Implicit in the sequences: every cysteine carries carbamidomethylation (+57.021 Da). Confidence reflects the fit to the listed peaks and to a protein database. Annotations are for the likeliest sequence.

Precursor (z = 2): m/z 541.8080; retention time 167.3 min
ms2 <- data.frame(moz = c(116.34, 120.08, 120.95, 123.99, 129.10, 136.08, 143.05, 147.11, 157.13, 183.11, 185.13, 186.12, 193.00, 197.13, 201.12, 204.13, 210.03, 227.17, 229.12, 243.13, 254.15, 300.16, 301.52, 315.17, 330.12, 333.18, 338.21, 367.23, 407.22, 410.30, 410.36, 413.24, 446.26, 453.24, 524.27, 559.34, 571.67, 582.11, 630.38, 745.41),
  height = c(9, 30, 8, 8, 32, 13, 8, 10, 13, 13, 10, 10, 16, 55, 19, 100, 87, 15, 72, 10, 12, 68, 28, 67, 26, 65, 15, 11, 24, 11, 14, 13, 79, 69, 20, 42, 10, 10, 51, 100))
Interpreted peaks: [(147.11, "y(1)"), (204.13, "y(2)"), (333.18, "y(3)"), (446.26, "y(4)"), (559.34, "y(5)"), (630.38, "y(6)"), (745.41, "y(7)"), (338.21, "b(3)"), (453.24, "b(4)"), (524.27, "b(5)"), (129.10, "y(1)-H2O"), (186.12, "y(2)-H2O"), (315.17, "y(3)-H2O"), (197.13, "a(2)"), (157.13, "internal AL-CO"), (185.13, "internal AL"), (201.12, "internal LD-CO"), (227.17, "internal IL"), (229.12, "internal LD"), (243.13, "internal LE"), (300.16, "internal LDA"), (413.24, "internal ILDA")]
Candidate peptides: {"[Gln->pyro-Glu]-QILDALLEGK": 0.99}
Theoretical neutral mass: 1081.6019 Da | Error: -0.4 ppm | Bonds covered: 7 of 9 | Protein match: Microtubule-associated protein futsch (DPMN_103399, A0A9D4H9P8) | Protein positions: 1558-1567 | Observed mass: 1081.601 Da | Residues the ladder does not order: Q1-L3

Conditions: Material from Dreissena rostriformis bugensis was analysed. Recorded for this sample: material: digestive gland. The digestion used trypsin. Analysis was carried out on Q Exactive HF-X.